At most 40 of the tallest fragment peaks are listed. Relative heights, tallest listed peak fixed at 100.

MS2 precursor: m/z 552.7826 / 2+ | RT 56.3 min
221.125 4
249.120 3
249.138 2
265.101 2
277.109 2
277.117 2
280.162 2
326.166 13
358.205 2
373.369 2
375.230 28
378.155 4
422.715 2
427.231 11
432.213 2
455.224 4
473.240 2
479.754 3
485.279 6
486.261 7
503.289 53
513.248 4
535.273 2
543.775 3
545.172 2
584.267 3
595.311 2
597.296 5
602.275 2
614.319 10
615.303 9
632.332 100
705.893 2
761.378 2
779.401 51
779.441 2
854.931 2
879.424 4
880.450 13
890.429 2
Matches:
1. (-17.03)-QLTFEQSLR, confident
Modified residues: cyclisation to pyroglutamate on the N-terminus | Formula: C49H77N13O16 | Calculated monoisotopic mass: 1103.5611 Da | Precursor mass error: -9.5 ppm
Peaks accounted for: {"int TF-CO": 221.13, "int TF": 249.12, "int FE": 277.12, "b3": 326.17, "y3-NH3": 358.21, "y3": 375.23, "y7-NH3 2+": 432.21, "b4-H2O": 455.22, "b4": 473.24, "y4-H2O": 485.28, "y4-NH3": 486.26, "y4": 503.29, "precursor-H2O 2+": 543.78, "b5-H2O": 584.27, "b5": 602.28, "y5-H2O": 614.32, "y5-NH3": 615.30, "y5": 632.33, "y6-H2O": 761.38, "y6": 779.40, "y7": 880.45}

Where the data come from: Digestion protease: trypsin.